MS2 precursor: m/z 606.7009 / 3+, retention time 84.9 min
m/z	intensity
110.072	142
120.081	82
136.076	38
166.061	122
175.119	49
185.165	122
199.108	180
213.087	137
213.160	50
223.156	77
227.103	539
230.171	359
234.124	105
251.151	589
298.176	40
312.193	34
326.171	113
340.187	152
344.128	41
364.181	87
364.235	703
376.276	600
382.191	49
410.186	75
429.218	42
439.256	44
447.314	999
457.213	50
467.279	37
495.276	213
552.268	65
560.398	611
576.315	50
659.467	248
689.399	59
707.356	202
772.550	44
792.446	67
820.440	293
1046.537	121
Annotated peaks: {"y1 +K(tmt)": 376.276, "y2 +A": 447.314, "y3 +L": 560.398, "y4 +V": 659.467, "y5 +I": 772.550, "b2 +IH": 251.151, "b3 +I": 364.235, "b4 +M": 495.276, "b6 +PD": 707.356, "b7 +I": 820.440, "b9 +PE": 1046.537, "a2": 223.156, "a4": 467.279, "a7": 792.446, "internal IV-CO": 185.165, "internal PE-CO": 199.108, "internal PD": 213.087, "internal IV": 213.160, "internal PE": 227.103, "internal PDI": 326.171, "internal IPE": 340.187, "internal MPD": 344.128, "internal HIM": 382.191, "internal PEIV": 439.256, "internal IMPD": 457.213, "internal PDIPE": 552.268, "H immonium": 110.072, "intact tag": 230.171}
Best hit: IHIMPDIPEIVLAK(tmt)
Confidence: very high, 99%
Not ruled out: none close
Mods: a TMT 6/10/11-plex tag on K14; Molecular formula: C82[13C]4H145N18[15N]O21S; Theoretical neutral mass: 1817.0688 Da; Explained intensity: 90%; Bonds covered: 10 of 13; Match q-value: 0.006; From protein: Nebulin (Neb, A0A571BF58); Position in protein: 1999-2012; Taxon: Mus musculus; Neutral mass: 1817.081 Da

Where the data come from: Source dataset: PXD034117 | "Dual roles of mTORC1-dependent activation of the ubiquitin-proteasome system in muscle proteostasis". The sample was prepared from Mus musculus. Recorded for this sample: material: skeletal muscle. Proteins were subjected to digestion with trypsin. MS/MS acquired on Q Exactive HF.